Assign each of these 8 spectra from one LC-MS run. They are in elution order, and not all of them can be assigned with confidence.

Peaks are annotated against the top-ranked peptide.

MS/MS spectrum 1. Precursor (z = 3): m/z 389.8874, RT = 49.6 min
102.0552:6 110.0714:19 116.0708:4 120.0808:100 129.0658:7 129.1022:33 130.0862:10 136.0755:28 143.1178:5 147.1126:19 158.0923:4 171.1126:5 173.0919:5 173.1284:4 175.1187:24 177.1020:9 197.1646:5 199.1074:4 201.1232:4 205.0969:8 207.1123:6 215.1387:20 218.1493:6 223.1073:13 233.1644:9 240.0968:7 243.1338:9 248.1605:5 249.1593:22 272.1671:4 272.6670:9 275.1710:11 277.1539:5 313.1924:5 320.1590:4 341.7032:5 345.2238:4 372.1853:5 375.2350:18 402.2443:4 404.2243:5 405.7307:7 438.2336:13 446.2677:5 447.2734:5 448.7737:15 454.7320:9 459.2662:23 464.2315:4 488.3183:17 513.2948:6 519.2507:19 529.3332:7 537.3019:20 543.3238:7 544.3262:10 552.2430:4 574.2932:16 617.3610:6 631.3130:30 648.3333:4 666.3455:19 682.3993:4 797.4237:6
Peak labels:
175.1187  y1
375.2350  y3
488.3183  y4
313.1924  y5++
682.3993  y6
341.7032  y6++
797.4237  y7
158.0923  y1-NH3
454.7320  y8-H2O++
102.0552  imm E
110.0714  imm H
Possible peptides:
1. KIEN[Deamidated]GHISIR: very high, 98%
Order taken from the database: K1-E3, S8-I9

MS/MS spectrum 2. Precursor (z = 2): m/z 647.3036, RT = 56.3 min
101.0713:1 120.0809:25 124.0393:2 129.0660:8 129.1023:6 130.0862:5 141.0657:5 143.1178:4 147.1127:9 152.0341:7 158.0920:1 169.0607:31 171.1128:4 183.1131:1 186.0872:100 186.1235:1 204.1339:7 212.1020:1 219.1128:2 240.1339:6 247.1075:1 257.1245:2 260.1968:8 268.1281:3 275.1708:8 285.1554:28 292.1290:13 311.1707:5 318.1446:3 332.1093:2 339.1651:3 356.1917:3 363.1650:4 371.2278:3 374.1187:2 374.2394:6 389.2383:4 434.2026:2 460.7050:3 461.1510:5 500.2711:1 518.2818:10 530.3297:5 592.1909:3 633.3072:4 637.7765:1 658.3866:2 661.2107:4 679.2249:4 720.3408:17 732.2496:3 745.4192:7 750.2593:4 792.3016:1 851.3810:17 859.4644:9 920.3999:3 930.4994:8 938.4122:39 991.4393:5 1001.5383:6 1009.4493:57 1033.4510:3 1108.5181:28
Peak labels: none made
Possible peptides: no reliable match

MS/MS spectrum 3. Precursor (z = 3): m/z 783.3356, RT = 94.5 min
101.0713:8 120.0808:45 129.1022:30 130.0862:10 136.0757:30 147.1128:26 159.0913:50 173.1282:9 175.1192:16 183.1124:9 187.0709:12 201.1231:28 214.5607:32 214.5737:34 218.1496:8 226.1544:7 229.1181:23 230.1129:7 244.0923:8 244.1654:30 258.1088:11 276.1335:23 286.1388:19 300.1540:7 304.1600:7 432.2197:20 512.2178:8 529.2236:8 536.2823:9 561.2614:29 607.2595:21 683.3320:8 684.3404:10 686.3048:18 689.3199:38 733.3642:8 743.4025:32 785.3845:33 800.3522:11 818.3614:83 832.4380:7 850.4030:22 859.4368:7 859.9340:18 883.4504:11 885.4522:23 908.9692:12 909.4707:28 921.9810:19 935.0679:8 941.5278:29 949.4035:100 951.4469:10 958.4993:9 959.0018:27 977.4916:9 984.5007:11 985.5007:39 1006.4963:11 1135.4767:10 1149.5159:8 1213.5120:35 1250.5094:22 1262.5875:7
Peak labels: none made
Possible peptides: not identified

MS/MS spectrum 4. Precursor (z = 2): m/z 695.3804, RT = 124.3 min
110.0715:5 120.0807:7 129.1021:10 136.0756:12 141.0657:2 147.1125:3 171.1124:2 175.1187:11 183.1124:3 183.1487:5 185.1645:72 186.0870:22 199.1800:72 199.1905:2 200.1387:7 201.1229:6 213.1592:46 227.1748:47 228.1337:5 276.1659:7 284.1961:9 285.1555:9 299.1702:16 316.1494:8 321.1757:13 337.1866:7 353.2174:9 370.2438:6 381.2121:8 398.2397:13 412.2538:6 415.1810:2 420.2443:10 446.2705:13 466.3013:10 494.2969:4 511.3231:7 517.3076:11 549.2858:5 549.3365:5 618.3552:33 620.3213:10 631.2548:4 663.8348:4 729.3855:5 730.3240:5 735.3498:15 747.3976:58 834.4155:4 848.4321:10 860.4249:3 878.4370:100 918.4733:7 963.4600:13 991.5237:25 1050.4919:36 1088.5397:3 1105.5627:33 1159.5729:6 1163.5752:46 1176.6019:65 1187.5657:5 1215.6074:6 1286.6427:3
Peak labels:
175.1187  y1
276.1659  y2
446.2705  y4
517.3076  y5
618.3552  y6
747.3976  y7
878.4370  y8
991.5237  y9
1105.5627  y10
1176.6019  y11
213.1592  b2
284.1961  b3
398.2397  b4
511.3231  b5
729.3855  y7-H2O
860.4249  y8-H2O
1088.5397  y10-NH3
1159.5729  y11-NH3
381.2121  b4-NH3
494.2969  b5-NH3
185.1645  a2
370.2438  a4
171.1124  VA internal
186.0870  AN internal
200.1387  NL-CO internal
228.1337  NL internal
285.1555  VAN internal
299.1702  ANL internal
Possible peptides:
1. LVANLMETAGITR picked at isotope +1: very high, 99%
Order taken from the database: L1-V2, G10-I11

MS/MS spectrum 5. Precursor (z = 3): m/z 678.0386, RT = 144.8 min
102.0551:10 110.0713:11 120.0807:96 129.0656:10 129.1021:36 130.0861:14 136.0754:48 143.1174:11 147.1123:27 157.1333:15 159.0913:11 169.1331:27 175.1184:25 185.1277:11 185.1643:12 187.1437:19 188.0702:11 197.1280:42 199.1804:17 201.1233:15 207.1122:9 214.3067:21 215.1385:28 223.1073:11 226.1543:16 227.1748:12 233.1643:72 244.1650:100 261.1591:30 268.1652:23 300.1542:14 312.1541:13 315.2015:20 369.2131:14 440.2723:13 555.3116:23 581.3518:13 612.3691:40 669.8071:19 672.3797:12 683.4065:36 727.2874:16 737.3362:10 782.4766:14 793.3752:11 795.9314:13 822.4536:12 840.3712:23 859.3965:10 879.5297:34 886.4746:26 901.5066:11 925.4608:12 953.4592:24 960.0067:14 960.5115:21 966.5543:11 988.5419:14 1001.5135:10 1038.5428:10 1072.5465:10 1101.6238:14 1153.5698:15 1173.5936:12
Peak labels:
147.1123  y1
244.1650  y2
315.2015  y3
612.3691  y6
683.4065  y7
782.4766  y8
879.5297  y9
966.5543  y10
886.4746  y17++
960.0067  y18++
261.1591  b2
727.2874  b6
840.3712  b7
953.4592  b8
1153.5698  b10
129.1021  y1-H2O
130.0861  y1-NH3
226.1543  y2-H2O
233.1643  a2
925.4608  a8
169.1331  PV-CO internal
197.1280  PV internal
199.1804  LI-CO internal
201.1233  LS internal
227.1748  LI internal
268.1652  PVA internal
300.1542  ADL internal
369.2131  VAPT internal
102.0551  imm E
120.0807  imm F
960.5115  y18++ isotope
Possible peptides:
1. IFEEADLILSPVAPTVAPK with a sodium ion in place of a proton (+21.982 Da); the site is not settled: high, 90%

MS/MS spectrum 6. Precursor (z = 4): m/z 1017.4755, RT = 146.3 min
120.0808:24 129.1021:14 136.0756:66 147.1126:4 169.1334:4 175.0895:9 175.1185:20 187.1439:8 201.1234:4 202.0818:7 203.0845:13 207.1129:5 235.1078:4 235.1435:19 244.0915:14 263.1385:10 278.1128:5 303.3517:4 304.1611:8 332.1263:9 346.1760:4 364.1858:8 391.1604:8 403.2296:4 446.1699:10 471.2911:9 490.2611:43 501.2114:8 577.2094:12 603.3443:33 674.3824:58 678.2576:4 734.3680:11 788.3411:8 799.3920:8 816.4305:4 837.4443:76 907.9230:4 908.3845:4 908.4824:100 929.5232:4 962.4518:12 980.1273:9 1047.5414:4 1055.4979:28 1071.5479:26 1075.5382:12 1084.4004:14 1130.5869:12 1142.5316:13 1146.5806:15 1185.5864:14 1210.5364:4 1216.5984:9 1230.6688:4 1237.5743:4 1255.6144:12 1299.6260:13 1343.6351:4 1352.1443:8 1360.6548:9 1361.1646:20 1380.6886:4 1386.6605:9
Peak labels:
175.1185  y1
304.1611  y2
403.2296  y3
490.2611  y4
603.3443  y5
674.3824  y6
837.4443  y7
908.4824  y8
1071.5479  y9
1185.5864  y10
1299.6260  y11
1386.6605  y12
1360.6548  y24++
203.0845  b2
332.1263  b3
446.1699  b4
577.2094  b5
678.2576  b6
1084.4004  b9
1352.1443  y24-NH3++
175.0895  a2
201.1234  LS internal
202.0818  SN internal
207.1129  YA-CO internal
235.1078  YA internal
244.0915  EN internal
278.1128  YN internal
391.1604  NEF internal
120.0808  imm F
136.0756  imm Y
1361.1646  y24++ isotope
Possible peptides:
1. MAENMTYNEFLPTTDRLDYIASTSNNYAYALSVER picked at isotope +3: very high, 98%
Order taken from the database: M1-A2, Y7-E9, F10-L11, P12-T23

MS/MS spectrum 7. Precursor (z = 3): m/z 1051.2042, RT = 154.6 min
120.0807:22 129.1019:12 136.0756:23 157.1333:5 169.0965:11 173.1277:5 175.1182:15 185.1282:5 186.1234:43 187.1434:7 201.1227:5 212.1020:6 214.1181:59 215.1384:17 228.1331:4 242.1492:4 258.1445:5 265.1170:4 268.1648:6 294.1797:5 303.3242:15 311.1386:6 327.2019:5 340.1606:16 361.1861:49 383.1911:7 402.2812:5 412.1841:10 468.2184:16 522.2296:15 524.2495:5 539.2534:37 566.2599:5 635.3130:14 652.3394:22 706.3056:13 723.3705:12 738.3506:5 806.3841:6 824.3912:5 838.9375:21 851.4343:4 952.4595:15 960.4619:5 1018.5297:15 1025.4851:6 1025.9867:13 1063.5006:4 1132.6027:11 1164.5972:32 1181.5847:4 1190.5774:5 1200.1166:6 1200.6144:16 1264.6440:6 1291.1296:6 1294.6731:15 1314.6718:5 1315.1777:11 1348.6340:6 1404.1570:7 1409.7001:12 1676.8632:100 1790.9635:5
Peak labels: none made
Possible peptides: no reliable match

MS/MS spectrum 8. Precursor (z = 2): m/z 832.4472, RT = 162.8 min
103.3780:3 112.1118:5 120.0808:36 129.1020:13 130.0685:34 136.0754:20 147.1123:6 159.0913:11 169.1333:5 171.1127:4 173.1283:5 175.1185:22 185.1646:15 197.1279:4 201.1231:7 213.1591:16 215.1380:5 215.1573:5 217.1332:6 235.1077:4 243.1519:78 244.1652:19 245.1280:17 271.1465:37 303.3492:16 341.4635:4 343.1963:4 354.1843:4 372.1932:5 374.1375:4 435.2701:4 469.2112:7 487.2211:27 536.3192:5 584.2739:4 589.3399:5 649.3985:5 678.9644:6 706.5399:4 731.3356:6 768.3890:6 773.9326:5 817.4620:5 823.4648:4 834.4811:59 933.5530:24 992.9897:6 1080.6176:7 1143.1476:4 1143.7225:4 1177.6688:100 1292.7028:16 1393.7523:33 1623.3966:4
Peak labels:
175.1185  y1
435.2701  y3
536.3192  y4
649.3985  y5
834.4811  y7
933.5530  y8
1080.6176  y9
1177.6688  y10
589.3399  y10++
1292.7028  y11
1393.7523  y12
271.1465  b2
372.1932  b3
487.2211  b4
584.2739  b5
731.3356  b6
817.4620  y7-NH3
354.1843  b3-H2O
469.2112  b4-H2O
112.1118  a1
243.1519  a2
197.1279  LT-H2O internal
215.1380  LT internal
217.1332  PF-CO internal
245.1280  PF internal
343.1963  QLT internal
120.0808  imm F
Possible peptides:
1. [Delta:H(2)C(2)]-IMTDPFVGQLTFIR: high, 85%
2. another sequence or form: very low, 15%
Order taken from the database: I1-M2, G8-Q9, F12-I13

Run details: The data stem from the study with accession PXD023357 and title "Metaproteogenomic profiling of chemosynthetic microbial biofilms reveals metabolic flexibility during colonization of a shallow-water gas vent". Proteins extracted in Laemmli buffer with DTT, sonication, 95 °C, then urea; SDS-PAGE in-gel tryptic digest; label-free nanoLC-MS/MS on C18 with Q Exactive HF, data-dependent top-20 HCD; X!Tandem search against metagenomes. Sample details: organism: microbial mat metagenome (Epsilon- and Gammaproteobacteria); material: filamentous microbial biofilm; setting: shallow-water marine gas vent, about 3 m depth; extract: total protein, Laemmli buffer and urea, in-gel trypsin digest; method: label-free nanoLC-MS/MS, C18, Q Exactive HF, data-dependent acquisition. Protease for the digest: trypsin.